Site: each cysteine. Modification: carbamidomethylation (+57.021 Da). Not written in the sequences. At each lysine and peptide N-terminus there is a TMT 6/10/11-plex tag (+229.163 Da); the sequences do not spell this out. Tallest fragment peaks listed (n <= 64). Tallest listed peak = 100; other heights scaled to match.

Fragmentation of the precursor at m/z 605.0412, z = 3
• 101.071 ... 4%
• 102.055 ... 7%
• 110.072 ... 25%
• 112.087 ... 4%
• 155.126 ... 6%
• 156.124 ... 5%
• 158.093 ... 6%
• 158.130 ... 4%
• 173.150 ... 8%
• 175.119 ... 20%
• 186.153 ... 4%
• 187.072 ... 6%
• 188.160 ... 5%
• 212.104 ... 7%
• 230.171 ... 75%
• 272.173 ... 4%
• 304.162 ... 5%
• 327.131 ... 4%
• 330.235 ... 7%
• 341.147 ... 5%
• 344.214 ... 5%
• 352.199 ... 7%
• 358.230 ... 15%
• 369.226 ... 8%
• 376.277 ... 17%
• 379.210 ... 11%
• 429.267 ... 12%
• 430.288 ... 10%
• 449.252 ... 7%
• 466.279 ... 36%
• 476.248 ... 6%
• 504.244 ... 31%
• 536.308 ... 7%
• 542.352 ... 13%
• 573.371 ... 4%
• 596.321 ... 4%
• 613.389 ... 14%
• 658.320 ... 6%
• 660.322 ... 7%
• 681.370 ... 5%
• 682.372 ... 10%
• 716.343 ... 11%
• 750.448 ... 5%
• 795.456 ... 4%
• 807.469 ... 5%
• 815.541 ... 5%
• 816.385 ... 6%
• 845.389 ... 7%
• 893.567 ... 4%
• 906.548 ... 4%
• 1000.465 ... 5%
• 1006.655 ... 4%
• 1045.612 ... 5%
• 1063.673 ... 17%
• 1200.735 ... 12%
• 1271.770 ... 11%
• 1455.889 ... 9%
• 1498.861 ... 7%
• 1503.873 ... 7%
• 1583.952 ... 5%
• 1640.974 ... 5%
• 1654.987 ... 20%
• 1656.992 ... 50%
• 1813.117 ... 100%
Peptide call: QALAHGLKCK
Certainty: 0.99
Modified residues: only the fixed ones
Elemental formula: C72[13C]12H144N19[15N]3O19S
Monoisotopic mass: 1812.1012 Da
Explained intensity: 48%
Bond coverage: 9 of 9
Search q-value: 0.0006
From protein: Aconitate hydratase, mitochondrial (ACO2, Q99798)
Organism: Homo sapiens
Order not shown by the fragments: none
Assigned peaks: [(101.071, "Q immonium"), (110.072, "H immonium"), (230.171, "intact tag"), (330.235, "a1"), (358.230, "b1"), (376.277, "y1"), (379.210, "int. LAHG"), (429.267, "b2"), (536.308, "y2"), (542.352, "b3"), (613.389, "b4"), (750.448, "b5"), (807.469, "b6"), (893.567, "y3"), (1006.655, "y4"), (1063.673, "y5"), (1200.735, "y6"), (1271.770, "y7"), (1455.889, "y9"), (1813.117, "precursor")]

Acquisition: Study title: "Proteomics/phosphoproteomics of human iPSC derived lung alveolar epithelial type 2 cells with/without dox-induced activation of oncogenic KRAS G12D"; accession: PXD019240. Taxon: Homo sapiens. Sample details: strain: iPSC line with NKX2-1 GFP and SFTPC tdTomato reporters; material: iPSC-derived alveolar epithelial type 2 cells; genotype: doxycycline-inducible KRAS G12D in AAVS1; extract: whole proteome; tmt mix: doxycycline vs vehicle. Protease used: trypsin. Data were collected on Q Exactive HF-X. Multiply charged fragments may be listed at their singly charged m/z, since the data were charge-deconvoluted.